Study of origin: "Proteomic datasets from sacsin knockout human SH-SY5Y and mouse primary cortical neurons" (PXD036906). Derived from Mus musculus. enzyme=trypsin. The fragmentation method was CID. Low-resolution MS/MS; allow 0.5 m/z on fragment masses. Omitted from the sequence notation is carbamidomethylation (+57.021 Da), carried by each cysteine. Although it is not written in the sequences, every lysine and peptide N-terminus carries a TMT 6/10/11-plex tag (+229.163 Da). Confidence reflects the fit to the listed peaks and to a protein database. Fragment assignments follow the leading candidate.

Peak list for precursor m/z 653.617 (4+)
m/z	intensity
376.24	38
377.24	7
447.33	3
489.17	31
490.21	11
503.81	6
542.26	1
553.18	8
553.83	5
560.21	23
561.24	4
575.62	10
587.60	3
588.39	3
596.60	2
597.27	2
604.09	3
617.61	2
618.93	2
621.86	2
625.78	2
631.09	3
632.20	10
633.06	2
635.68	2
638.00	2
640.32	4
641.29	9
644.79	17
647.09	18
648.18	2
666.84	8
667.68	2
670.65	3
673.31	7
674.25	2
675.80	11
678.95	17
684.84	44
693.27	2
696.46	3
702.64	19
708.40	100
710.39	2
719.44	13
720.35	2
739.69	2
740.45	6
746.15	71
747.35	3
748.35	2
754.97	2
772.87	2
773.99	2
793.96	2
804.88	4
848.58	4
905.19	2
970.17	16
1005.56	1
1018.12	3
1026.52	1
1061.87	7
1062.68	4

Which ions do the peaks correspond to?
y1	376.24
y2	489.17
y3	560.21
y4	673.31
b6++	447.33
b7++	503.81
b8++	553.18
b10++	640.32
b11++	675.80
b12++	719.44
b14++	804.88
b15++	848.58
b17++	970.17
b19++	1061.87
y11++ or b11-H2O++	666.84
y1 isotope	377.24
y2 isotope	490.21
y3 isotope	561.24
y4 isotope	674.25

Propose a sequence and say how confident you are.
NAIHDILVSSASGNSNELALK
ID confidence: 99%

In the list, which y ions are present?
y1, y2, y3 and y4.

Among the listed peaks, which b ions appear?
b6, b7, b8, b10, b11, b12, b14, b15, b17 and b19.

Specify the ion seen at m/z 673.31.
The signal at m/z 673.31 is annotated y4: the last 4 residues (LALK), charge 1+.